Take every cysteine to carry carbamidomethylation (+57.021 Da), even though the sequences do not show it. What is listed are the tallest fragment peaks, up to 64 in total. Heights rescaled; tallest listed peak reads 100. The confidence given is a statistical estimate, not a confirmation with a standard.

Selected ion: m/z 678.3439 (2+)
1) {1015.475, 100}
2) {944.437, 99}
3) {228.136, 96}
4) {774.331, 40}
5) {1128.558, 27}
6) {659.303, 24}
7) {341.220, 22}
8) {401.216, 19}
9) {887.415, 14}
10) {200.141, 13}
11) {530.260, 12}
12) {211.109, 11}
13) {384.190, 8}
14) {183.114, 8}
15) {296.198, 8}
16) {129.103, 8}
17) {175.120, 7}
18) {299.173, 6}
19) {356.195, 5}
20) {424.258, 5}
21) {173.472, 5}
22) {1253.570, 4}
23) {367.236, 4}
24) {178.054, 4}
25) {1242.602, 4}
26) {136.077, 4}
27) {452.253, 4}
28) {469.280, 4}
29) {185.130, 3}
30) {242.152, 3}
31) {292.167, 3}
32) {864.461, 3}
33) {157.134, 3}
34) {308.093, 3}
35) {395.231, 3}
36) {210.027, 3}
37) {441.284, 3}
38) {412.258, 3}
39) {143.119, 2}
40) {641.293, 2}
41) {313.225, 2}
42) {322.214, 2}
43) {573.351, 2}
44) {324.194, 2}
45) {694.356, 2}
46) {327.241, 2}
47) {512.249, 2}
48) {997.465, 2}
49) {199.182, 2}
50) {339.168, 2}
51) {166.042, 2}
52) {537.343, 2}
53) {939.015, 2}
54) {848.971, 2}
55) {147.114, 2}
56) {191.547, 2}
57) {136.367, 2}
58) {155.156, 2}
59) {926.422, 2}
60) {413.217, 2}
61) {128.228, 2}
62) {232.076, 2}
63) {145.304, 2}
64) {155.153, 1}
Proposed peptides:
  LNIAGIDEEPER, probability 99%
Molecular formula: C57H94N16O22 | Intensity explained: 85% | Bond coverage: 10 of 11 | Precursor neutral mass: 1354.673 Da | Order not fixed by the main ion series: P10-E11
Marked peaks:
157.134 → int IA-CO
175.120 → y1
185.130 → int IA
200.141 → a2
211.109 → b2-NH3
228.136 → b2
242.152 → int IAG
299.173 → int NIA
313.225 → a3
324.194 → b3-NH3
341.220 → b3
356.195 → int NIAG
384.190 → y3-NH3
395.231 → b4-NH3
401.216 → y3
412.258 → b4
441.284 → a5
452.253 → b5-NH3
469.280 → b5
512.249 → y4-H2O
530.260 → y4
641.293 → y5-H2O
659.303 → y5
774.331 → y6
887.415 → y7
926.422 → y8-H2O
944.437 → y8
997.465 → y9-H2O
1015.475 → y9
1128.558 → y10
1242.602 → y11

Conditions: The sample was taken from Candidatus Kuenenia stuttgartensis. The sample: run type: fraction series; strain: CSTR1; material: cell extract; extract: size exclusion fraction F3 (0.5 mL); fraction: F3. The protein sample was treated with trypsin for digestion. Precursors were fragmented using HCD; instrument: Orbitrap Fusion.